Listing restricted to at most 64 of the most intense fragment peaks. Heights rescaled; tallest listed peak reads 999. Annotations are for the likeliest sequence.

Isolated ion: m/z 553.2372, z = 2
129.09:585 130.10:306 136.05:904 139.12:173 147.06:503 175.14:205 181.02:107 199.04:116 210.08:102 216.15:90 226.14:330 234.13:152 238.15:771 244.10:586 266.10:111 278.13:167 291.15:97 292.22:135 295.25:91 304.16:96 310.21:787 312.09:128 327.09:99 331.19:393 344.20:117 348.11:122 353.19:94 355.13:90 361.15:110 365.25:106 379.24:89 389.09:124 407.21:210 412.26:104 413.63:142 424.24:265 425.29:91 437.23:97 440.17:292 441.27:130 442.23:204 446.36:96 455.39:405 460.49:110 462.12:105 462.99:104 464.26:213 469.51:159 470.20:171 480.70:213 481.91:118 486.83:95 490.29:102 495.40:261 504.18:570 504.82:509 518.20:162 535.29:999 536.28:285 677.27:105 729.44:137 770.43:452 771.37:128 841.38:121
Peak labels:
- 147.06: y1
- 234.13: y2
- 331.19: y3
- 770.43: y7
- 841.38: y8
- 129.09: y1-H2O
- 216.15: y2-H2O
- 442.23: y4-NH3
- 238.15: b3-H3PO4
- 677.27: b7-H3PO4
- 504.18: prec-H3PO4++
- 771.37: y7 13C
Potential peptides:
  S(ph)PASSHQPSK | very high, 99%
Elemental formula: C42H69N14O19P; Theoretical neutral mass: 1104.4601 Da; Matched intensity: 27%; Protein match: GRIP and coiled-coil domain-containing protein 2 (Gcc2, Q8CHG3); Residues: 1475-1484; Neutral mass: 1104.460 Da; Order taken from the database: S1-P2, S4-Q7

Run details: Sample origin: Mus musculus. The instrument in this experiment was Orbitrap Fusion Lumos. Low-resolution MS/MS; allow 0.5 m/z on fragment masses.